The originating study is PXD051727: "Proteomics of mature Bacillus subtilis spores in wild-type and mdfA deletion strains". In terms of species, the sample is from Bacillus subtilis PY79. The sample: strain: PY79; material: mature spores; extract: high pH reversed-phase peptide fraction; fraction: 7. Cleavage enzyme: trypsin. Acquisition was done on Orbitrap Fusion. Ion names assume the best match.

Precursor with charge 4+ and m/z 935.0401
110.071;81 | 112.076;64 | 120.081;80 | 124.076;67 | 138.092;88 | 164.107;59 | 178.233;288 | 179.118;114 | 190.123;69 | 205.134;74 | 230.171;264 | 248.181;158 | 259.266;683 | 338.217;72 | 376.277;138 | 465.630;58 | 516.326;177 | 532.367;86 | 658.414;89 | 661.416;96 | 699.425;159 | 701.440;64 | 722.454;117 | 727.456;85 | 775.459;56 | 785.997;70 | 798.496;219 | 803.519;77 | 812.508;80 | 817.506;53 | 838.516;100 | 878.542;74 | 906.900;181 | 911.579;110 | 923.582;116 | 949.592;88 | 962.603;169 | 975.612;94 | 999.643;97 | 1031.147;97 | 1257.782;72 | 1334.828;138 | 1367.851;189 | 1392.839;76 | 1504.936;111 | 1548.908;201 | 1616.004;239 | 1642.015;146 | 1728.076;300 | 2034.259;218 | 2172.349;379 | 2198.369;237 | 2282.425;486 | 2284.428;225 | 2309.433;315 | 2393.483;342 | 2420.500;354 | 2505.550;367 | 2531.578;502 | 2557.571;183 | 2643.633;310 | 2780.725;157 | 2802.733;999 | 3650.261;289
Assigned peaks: 376.277: y1, 532.367: y3, 803.519: y6, 999.643: y8, 699.425: b5, 798.496: b6, 911.579: b7, 110.071: H immonium, 120.081: F immonium, 230.171: tag ion
Candidate: [TMT6plex]-VIEAGVLDGVSAIFGM[Oxidation]HNK[TMT6plex]PDLPVGTIGVK[TMT6plex] - toss-up, 55%
Neutral mass: 3736.131 Da